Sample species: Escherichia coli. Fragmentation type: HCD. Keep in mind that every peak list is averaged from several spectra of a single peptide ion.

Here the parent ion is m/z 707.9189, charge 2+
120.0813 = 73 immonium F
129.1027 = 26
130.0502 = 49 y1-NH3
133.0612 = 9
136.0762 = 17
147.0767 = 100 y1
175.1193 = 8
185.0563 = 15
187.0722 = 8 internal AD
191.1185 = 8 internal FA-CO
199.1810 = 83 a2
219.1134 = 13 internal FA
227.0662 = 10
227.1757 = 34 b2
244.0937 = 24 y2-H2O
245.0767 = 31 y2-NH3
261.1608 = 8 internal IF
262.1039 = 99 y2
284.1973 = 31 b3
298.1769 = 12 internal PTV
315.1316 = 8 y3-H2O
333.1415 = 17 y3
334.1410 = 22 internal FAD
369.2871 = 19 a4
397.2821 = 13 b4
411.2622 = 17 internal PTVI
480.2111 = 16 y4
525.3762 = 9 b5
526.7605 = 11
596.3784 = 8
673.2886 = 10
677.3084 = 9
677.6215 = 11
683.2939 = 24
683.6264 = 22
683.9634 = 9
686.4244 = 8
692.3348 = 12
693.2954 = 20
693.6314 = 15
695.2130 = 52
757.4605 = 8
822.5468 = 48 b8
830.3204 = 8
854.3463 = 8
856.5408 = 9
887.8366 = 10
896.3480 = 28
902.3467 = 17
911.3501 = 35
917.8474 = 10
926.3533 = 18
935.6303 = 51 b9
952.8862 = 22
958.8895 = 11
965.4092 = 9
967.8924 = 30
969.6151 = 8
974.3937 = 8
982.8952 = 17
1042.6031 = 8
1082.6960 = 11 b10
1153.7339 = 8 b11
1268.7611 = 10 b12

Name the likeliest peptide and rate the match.
  ILGLKPTVIFADQ, 0.99

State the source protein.
DNA-directed RNA polymerase subunit beta' (rpoC, P0A8T7), residues 611 to 623.

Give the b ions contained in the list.
b2, b3, b4, b5, b8, b9, b10, b11 and b12.

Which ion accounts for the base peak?
The peak at m/z 147.0767 comes from y1, that is, the last residue (Q), charge 1+.

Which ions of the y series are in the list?
y1, y2, y3 and y4.